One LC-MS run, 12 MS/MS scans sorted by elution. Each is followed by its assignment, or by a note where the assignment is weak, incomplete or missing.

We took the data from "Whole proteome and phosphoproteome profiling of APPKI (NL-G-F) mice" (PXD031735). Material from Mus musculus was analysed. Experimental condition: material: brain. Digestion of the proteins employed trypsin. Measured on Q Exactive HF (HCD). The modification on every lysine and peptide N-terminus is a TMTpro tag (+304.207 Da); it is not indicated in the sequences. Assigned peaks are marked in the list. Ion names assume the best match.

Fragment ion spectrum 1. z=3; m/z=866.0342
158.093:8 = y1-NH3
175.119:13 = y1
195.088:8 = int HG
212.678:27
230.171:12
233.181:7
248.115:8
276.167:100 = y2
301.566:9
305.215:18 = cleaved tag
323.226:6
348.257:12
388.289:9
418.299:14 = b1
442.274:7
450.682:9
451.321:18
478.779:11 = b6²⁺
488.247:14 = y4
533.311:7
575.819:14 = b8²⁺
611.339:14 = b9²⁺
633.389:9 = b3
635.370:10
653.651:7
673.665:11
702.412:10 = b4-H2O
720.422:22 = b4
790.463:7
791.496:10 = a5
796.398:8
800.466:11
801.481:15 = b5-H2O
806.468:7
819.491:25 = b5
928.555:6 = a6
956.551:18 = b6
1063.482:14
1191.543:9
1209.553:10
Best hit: LSQSVHHGASS[Phospho]EGS[Phospho]LS[Phospho]PDTR, probability 0.45; else LSQSVHHGAS[Phospho]SEGS[Phospho]LS[Phospho]PDTR, probability 0.25; else LSQSVHHGAS[Phospho]S[Phospho]EGSLS[Phospho]PDTR, probability 0.20
These differ only in where the modification sits.
From protein: Actin-binding protein WASF3 (Wasf3, Q8VHI6)
Protein's organism: Mus musculus

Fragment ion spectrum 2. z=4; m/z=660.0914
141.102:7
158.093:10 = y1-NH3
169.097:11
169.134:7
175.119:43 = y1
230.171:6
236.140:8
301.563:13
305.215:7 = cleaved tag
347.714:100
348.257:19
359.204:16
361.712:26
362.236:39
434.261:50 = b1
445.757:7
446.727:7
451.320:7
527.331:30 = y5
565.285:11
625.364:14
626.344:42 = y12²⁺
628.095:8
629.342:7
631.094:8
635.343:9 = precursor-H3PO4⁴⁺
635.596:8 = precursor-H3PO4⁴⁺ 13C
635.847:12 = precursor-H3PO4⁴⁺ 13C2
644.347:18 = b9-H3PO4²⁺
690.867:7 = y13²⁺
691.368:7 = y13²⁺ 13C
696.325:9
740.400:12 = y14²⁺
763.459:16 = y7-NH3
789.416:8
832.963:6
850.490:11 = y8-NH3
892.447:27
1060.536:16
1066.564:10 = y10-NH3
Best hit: ESS[Phospho]REALVEPASESPRPALAR picked at isotope +1, probability 0.55; else ES[Phospho]SREALVEPASESPRPALAR picked at isotope +1, probability 0.35
These differ only in where the modification sits.
From protein: Na(+)/H(+) exchange regulatory cofactor NHE-RF1 (Nherf1, P70441)
Protein's organism: Mus musculus

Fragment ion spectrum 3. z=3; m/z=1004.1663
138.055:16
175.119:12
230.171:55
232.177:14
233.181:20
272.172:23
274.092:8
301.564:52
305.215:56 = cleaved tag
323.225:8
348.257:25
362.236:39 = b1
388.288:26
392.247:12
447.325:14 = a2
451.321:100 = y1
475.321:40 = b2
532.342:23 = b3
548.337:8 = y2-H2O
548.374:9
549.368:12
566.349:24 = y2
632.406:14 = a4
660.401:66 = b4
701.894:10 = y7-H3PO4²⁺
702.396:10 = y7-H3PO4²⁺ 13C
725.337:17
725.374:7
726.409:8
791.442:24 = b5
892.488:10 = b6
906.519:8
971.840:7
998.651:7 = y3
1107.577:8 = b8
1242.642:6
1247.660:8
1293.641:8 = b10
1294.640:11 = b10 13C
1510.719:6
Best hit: GLGQMTTNADTDGDS[Phospho]YKDK picked at isotope +1, probability 0.85; else GLGQMTTNADT[Phospho]DGDSYKDK picked at isotope +1, probability 0.10
These differ only in where the modification sits.
From protein: Beta-adducin (Add2, Q9QYB8)
Protein's organism: Mus musculus

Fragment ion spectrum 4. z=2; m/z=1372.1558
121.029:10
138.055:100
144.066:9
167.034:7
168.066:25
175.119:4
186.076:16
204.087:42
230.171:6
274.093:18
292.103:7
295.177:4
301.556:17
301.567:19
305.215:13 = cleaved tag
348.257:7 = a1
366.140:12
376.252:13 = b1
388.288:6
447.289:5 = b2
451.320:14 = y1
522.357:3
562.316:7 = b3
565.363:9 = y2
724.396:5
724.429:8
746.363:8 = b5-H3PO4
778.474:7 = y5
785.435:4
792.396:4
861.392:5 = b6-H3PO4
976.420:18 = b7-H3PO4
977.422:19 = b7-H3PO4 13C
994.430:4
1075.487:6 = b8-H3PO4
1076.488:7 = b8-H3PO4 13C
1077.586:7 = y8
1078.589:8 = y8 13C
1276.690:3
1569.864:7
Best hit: AADS[Phospho]DDDVPPVPTPSDGGVNK picked at isotope +2, probability 0.85; else AADSDDDVPPVPT[Phospho]PSDGGVNK picked at isotope +2, probability 0.05
These differ only in where the modification sits.
From protein: Target of EGR1 protein 1 (Toe1, Q9D2E2)
Protein's organism: Mus musculus

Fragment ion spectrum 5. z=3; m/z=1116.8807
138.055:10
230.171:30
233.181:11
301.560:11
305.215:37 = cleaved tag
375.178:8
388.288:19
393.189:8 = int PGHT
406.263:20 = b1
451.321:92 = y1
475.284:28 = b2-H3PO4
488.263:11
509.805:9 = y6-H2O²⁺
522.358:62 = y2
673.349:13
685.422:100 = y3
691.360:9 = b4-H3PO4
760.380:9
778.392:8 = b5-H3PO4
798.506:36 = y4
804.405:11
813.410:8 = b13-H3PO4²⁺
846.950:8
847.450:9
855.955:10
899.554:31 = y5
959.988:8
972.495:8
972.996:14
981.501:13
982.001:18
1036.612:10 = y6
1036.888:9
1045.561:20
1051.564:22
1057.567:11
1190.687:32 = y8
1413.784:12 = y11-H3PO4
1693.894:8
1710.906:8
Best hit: TS[Phospho]SESIYSRPGSSIPGS[Phospho]PGHTIYAK picked at isotope +1, probability 0.45; else TSSES[Phospho]IYSRPGSSIPGS[Phospho]PGHTIYAK picked at isotope +1, probability 0.20; else TSS[Phospho]ESIYSRPGSSIPGS[Phospho]PGHTIYAK picked at isotope +1, probability 0.20
These differ only in where the modification sits.
From protein: Actin-binding LIM protein 1 (Ablim1, Q8K4G5)
Protein's organism: Mus musculus

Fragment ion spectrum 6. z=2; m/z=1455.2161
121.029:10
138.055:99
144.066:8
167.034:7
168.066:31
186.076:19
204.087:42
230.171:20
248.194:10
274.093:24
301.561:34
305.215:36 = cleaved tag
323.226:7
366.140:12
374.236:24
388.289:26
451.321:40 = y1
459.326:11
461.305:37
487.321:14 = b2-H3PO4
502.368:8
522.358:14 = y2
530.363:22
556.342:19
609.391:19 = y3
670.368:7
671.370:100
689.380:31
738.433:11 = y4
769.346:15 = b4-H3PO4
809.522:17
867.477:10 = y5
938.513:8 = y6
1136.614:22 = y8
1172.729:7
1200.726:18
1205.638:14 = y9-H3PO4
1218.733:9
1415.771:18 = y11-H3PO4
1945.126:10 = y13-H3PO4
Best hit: S[Phospho]LS[Phospho]DPKPLS[Phospho]PTAEESAK, probability 0.98
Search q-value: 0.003
From protein: Protein bassoon (Bsn, O88737)
Protein's organism: Mus musculus

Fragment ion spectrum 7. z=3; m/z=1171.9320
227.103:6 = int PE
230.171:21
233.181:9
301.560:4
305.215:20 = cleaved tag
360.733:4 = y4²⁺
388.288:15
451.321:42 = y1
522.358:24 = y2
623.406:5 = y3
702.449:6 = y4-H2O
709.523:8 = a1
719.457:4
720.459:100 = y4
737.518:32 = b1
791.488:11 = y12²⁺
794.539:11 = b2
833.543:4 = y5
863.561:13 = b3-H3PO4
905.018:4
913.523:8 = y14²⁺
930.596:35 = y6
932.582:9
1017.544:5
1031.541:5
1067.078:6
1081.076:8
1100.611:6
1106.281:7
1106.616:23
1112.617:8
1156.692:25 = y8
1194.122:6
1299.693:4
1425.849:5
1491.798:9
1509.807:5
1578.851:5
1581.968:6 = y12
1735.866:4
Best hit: KGS[Phospho]S[Phospho]EESVDEDRGLVPEPLPTAK picked at isotope +1, probability 0.40; else KGS[Phospho]SEES[Phospho]VDEDRGLVPEPLPTAK picked at isotope +1, probability 0.40; else KGSS[Phospho]EES[Phospho]VDEDRGLVPEPLPTAK picked at isotope +1, probability 0.20
These differ only in where the modification sits.
From protein: Ankyrin-2 (Ank2, Q8C8R3)
Protein's organism: Mus musculus

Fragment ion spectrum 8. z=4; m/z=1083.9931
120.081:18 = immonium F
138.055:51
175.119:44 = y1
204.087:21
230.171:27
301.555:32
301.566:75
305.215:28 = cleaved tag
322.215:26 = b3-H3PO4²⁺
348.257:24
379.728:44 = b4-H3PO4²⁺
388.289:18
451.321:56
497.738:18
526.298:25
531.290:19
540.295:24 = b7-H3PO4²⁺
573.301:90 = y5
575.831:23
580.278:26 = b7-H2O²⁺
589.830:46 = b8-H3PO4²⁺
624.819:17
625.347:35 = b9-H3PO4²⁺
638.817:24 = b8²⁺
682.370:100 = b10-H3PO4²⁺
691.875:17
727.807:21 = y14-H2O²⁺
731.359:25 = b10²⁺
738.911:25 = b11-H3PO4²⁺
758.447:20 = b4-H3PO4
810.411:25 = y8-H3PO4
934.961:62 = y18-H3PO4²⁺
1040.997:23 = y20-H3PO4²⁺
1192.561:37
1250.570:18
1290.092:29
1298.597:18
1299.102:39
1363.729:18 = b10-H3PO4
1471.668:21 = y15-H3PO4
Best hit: RLS[Phospho]DSSFVANLPNGYM[Oxidation]PDLQRPESSSSSPAS[Phospho]PATER picked at isotope +2, probability 0.85
From protein: Synapsin-3 (Syn3, Q8JZP2)
Protein's organism: Mus musculus

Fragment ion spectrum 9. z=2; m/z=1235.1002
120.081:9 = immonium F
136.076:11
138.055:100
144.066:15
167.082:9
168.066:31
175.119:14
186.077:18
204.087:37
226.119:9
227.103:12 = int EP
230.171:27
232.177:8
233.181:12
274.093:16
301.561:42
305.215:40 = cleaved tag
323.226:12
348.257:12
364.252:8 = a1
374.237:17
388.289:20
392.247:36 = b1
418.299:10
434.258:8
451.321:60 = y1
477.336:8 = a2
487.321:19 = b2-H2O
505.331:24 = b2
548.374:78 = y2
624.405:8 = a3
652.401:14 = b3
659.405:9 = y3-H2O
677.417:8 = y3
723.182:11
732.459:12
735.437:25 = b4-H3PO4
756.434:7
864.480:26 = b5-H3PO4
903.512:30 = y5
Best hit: SLFT[Phospho]EPS[Phospho]EPLPEEPK picked at isotope +1, probability 0.99
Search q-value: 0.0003
From protein: Probable proton-coupled zinc antiporter SLC30A3 (Slc30a3, P97441)
Protein's organism: Mus musculus

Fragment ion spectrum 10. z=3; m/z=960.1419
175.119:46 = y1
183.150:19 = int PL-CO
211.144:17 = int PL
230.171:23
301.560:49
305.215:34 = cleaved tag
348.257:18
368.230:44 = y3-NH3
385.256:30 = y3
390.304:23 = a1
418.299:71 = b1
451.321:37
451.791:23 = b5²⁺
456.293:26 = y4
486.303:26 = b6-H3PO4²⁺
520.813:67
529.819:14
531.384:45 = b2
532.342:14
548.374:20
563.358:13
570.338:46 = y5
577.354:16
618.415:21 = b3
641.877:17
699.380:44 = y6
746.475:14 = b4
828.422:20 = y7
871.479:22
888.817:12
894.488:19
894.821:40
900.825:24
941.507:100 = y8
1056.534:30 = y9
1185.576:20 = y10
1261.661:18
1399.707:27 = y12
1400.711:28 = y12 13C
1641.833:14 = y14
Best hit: LISQRS[Phospho]S[Phospho]LETLEDIEENAPLR picked at isotope +1, probability 0.75; else LISQRS[Phospho]SLET[Phospho]LEDIEENAPLR picked at isotope +1, probability 0.20
These differ only in where the modification sits.
From protein: CDK5 and ABL1 enzyme substrate 1 (Cables1, Q9ESJ1)
Protein's organism: Mus musculus

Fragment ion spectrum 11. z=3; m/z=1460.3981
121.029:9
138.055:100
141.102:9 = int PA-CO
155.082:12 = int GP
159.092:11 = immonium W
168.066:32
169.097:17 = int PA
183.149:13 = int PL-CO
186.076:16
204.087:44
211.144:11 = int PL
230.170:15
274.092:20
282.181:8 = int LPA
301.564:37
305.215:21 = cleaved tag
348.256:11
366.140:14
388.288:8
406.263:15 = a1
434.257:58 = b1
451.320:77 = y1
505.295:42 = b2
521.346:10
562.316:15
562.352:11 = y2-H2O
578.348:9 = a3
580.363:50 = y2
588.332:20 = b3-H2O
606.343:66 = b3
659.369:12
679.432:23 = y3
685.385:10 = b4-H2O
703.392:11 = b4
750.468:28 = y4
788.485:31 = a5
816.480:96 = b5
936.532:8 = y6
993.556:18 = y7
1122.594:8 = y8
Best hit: EATPLPPPENSSS[Phospho]PSSLPALGPLWTTNEEGGEAVEK picked at isotope +2, probability 0.35; else EATPLPPPENS[Phospho]SSPSSLPALGPLWTTNEEGGEAVEK picked at isotope +2, probability 0.10; else EATPLPPPENSSSPSSLPALGPLWTT[Phospho]NEEGGEAVEK picked at isotope +2, probability 0.10; else EATPLPPPENSSSPSSLPALGPLWT[Phospho]TNEEGGEAVEK picked at isotope +2, probability 0.10
These differ only in where the modification sits.

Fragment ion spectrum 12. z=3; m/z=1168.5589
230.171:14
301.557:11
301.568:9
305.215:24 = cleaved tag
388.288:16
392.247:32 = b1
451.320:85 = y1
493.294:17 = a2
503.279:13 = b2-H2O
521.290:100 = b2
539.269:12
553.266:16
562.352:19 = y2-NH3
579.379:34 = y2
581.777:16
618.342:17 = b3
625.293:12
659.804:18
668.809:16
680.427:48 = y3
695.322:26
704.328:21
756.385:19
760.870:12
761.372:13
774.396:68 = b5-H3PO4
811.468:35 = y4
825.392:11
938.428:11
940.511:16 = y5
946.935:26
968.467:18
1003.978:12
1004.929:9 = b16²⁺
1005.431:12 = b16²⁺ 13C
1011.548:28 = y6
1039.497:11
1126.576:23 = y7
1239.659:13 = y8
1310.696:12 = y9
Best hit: SEPSS[Phospho]PDHGSSAIEQDLAALDAEMTQK picked at isotope +1, probability 0.75; else SEPS[Phospho]SPDHGSSAIEQDLAALDAEMTQK picked at isotope +1, probability 0.20
These differ only in where the modification sits.